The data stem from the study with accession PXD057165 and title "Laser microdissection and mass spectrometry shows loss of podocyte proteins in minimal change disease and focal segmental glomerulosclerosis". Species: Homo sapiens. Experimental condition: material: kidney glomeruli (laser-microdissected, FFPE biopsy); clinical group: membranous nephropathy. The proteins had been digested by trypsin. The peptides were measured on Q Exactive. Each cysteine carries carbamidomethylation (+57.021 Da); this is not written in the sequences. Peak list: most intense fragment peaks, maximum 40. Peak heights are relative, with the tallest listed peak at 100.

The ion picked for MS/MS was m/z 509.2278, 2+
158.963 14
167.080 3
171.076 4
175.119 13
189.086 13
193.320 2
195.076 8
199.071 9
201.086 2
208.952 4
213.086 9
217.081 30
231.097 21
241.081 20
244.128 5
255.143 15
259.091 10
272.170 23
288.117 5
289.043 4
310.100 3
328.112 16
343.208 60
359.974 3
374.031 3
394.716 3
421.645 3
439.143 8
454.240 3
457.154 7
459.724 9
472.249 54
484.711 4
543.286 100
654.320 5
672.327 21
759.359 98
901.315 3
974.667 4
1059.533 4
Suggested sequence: EESEAEAPR
Estimated probability: 99%
Mods: none | Chemical formula: C40H64N12O19 | Calculated monoisotopic mass: 1016.4411 Da | Mass error: -0.0 ppm | Explained intensity: 84% | Backbone bonds with an ion: 7 of 8 | From protein: Nestin (NES, P48681) | Protein positions: 1173-1181 | Species: Homo sapiens | Order not shown by the fragments: none
Ion assignments:
| m/z | ion |
|---|---|
| 175.12 | y1 |
| 272.17 | y2 |
| 343.21 | y3 |
| 472.25 | y4 |
| 543.29 | y5 |
| 672.33 | y6 |
| 759.36 | y7 |
| 259.09 | b2 |
| 255.14 | y2-NH3 |
| 454.24 | y4-H2O |
| 654.32 | y6-H2O |
| 241.08 | b2-H2O |
| 328.11 | b3-H2O |
| 457.15 | b4-H2O |
| 231.10 | a2 |
| 189.09 | ES-CO internal |
| 199.07 | ES-H2O internal |
| 201.09 | EA internal |
| 217.08 | ES internal |
| 288.12 | SEA internal |